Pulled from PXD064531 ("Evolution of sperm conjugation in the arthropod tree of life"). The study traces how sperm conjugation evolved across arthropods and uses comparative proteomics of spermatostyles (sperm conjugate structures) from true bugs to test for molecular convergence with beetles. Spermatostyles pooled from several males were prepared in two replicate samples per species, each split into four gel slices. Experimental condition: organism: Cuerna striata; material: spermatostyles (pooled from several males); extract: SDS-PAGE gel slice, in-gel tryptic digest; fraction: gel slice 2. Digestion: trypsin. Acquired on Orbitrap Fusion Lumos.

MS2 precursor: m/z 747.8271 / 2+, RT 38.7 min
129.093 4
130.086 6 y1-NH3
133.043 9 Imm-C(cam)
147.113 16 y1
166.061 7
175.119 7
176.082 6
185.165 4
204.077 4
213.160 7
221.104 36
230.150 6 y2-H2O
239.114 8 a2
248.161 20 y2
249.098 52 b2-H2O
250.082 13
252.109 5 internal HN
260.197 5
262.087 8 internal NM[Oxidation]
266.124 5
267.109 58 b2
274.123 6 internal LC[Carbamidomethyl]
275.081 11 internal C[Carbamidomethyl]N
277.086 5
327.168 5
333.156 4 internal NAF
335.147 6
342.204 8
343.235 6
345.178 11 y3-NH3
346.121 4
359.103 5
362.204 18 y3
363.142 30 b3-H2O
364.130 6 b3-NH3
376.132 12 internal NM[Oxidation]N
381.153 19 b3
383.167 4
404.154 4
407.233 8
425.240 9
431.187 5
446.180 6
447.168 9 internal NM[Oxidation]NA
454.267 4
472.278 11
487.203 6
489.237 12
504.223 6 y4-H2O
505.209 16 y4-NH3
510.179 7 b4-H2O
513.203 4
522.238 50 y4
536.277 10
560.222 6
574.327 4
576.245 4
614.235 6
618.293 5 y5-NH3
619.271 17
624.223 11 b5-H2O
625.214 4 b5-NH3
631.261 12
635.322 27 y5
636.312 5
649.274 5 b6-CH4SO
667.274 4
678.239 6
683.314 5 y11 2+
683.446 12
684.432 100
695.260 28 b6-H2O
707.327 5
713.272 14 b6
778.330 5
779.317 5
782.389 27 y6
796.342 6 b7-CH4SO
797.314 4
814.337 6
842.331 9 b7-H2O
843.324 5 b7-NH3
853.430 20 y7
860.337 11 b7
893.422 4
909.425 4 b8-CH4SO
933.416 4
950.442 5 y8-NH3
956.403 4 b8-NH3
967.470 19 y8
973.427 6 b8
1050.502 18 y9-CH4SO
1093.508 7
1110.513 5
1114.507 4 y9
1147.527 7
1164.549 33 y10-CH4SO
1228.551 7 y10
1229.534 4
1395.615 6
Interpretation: EHNM[Oxidation]NAFLC[Carbamidomethyl]NTK, 0.99
PTMs: oxidation on M4 and carbamidomethylation on C9
Elemental formula: C61H95N19O21S2
Neutral mass: 1493.640 Da